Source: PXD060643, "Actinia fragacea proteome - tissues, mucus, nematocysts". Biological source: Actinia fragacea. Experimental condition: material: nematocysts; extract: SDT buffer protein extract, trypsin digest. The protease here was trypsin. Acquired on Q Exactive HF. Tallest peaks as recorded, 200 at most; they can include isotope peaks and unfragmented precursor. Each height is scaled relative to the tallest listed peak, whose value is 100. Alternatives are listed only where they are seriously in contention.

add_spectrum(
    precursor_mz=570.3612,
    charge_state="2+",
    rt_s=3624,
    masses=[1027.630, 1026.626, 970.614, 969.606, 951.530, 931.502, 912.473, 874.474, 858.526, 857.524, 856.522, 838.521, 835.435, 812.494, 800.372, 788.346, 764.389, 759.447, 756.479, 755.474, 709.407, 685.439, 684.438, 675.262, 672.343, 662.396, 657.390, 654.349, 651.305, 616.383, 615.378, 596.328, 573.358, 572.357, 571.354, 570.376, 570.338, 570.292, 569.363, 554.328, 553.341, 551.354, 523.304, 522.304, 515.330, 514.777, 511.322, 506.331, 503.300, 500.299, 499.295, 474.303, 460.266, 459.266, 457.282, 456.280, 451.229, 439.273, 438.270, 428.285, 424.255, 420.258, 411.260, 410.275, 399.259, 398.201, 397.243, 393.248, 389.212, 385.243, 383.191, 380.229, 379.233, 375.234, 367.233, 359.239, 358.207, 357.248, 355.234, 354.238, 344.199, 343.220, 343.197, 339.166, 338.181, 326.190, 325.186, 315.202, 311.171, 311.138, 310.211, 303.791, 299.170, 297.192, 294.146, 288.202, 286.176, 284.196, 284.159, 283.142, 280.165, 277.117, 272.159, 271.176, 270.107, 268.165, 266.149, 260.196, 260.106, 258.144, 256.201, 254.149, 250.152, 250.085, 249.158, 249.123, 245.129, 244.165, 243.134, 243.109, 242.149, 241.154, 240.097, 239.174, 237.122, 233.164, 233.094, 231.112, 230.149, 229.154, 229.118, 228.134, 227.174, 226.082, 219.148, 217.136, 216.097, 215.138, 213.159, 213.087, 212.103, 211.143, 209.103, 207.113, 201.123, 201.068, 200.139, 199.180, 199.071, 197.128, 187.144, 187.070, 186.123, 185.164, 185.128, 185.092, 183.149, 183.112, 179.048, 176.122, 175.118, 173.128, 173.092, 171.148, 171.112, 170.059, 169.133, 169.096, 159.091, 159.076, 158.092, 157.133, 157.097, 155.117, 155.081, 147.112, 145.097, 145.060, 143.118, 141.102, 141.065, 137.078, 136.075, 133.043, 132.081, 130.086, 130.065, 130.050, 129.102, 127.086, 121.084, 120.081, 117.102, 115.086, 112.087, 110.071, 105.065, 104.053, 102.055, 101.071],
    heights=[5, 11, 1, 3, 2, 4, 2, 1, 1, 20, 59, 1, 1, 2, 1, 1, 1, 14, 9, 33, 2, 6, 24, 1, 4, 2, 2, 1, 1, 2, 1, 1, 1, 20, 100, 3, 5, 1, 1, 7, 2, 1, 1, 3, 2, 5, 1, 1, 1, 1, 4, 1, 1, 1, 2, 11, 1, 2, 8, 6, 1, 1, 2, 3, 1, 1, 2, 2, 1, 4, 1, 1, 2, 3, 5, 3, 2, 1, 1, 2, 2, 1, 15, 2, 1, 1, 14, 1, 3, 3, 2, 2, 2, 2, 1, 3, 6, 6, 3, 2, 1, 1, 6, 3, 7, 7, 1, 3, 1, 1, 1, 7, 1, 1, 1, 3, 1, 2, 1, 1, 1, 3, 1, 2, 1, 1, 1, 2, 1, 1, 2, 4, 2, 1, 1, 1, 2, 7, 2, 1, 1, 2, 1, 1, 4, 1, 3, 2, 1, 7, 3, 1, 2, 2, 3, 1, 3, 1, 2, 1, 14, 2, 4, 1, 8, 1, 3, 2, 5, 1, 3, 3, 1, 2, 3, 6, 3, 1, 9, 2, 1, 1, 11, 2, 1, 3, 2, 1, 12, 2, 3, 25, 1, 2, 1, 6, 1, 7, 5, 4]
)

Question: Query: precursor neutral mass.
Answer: The neutral mass is 1138.708 Da, from (m/z − 1.00728) × 2.

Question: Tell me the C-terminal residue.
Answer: Residue: arginine (R).

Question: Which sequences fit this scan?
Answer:
#1 LGITAIPVSIR | 99%

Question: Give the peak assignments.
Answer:
ion	m/z
y1	175.118
y2	288.202
y3	375.234
y4	474.303
y6	684.438
y7	755.474
y8	856.522
y9	969.606
y10	1026.626
b2	171.112
b3	284.196
b4	385.243
b5	456.280
y1-NH3	158.092
y2-NH3	271.176
y3-NH3	358.207
y5-H2O	553.341
y5-NH3	554.328
b4-H2O	367.233
b5-H2O	438.270
b6-H2O	551.354
a2	143.118
a3	256.201
a4	357.248
a5	428.285
internal-GIT-H2O	254.149
internal-PVS-H2O	266.149
internal-GIT	272.159
internal-PVS	284.159
internal-ITA	286.176
internal-IPV	310.211
internal-GITA	343.197
internal-IPVS	397.243
internal-ITAI	399.259
immonium R-NH3	112.087
y1+i	176.122
internal-GITA+i	344.199
b5-H2O+i	439.273
b5+i	457.282
y6+i	685.439
y7+i	756.479
y8+i	857.524
y8+2i	858.526
y9+i	970.614
y10+i	1027.630
Apparently also in the isolation window: LPGDPFAGVIR/2 at m/z 571.32, with b2 211.143, b3 268.165, b4 383.191, y5 515.330, y6 662.396, y7 759.447, y8 874.474, y9 931.502